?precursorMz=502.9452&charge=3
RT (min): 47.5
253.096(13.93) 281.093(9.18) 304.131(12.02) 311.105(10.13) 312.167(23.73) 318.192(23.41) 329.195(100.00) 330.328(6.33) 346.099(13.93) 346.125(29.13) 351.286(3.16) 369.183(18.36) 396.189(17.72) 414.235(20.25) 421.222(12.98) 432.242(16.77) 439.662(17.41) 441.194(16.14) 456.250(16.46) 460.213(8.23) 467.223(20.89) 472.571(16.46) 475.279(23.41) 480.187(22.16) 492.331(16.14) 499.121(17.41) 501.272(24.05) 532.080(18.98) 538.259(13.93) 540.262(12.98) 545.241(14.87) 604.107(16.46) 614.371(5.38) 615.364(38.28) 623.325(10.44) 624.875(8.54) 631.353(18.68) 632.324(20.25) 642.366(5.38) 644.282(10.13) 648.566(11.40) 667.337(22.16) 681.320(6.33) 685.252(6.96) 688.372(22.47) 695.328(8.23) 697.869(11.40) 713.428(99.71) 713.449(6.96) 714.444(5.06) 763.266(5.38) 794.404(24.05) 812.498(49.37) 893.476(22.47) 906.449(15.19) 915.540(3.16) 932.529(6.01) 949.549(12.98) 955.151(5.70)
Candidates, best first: {"LDETVHVVIATPGR": 0.90}
Mods: none
Formula: C66H111N19O21
Precursor mass error: -4.3 ppm
Matched intensity: 51%
Bonds covered: 6 of 13
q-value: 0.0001
Residues whose order the peaks leave open: L1-V5, A10-T11, P12-R14
Ions assigned:
253.096(13.93)(none) 281.093(9.18)(none) 304.131(12.02)(none) 311.105(10.13)(none) 312.167(23.73)(y3-NH3) 318.192(23.41)(none) 329.195(100.00)(y3) 330.328(6.33)(none) 346.099(13.93)(none) 346.125(29.13)(int(DET)) 351.286(3.16)(none) 369.183(18.36)(none) 396.189(17.72)(none) 414.235(20.25)(none) 421.222(12.98)(none) 432.242(16.77)(none) 439.662(17.41)(none) 441.194(16.14)(b4-H2O) 456.250(16.46)(none) 460.213(8.23)(none) 467.223(20.89)(int(ETVH)) 472.571(16.46)(none) 475.279(23.41)(y9 2+) 480.187(22.16)(none) 492.331(16.14)(none) 499.121(17.41)(none) 501.272(24.05)(y5) 532.080(18.98)(none) 538.259(13.93)(none) 540.262(12.98)(b5-H2O) 545.241(14.87)(none) 604.107(16.46)(none) 614.371(5.38)(y6) 615.364(38.28)(none) 623.325(10.44)(none) 624.875(8.54)(none) 631.353(18.68)(y12-NH3 2+) 632.324(20.25)(none) 642.366(5.38)(none) 644.282(10.13)(none) 648.566(11.40)(none) 667.337(22.16)(a6) 681.320(6.33)(none) 685.252(6.96)(none) 688.372(22.47)(y13-H2O 2+) 695.328(8.23)(b6) 697.869(11.40)(none) 713.428(99.71)(y7) 713.449(6.96)(none) 714.444(5.06)(none) 763.266(5.38)(none) 794.404(24.05)(b7) 812.498(49.37)(y8) 893.476(22.47)(b8) 906.449(15.19)(none) 915.540(3.16)(none) 932.529(6.01)(y9-NH3) 949.549(12.98)(y9) 955.151(5.70)(none)

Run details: Digestion: trypsin. Note that the instrument was timsTOF Pro.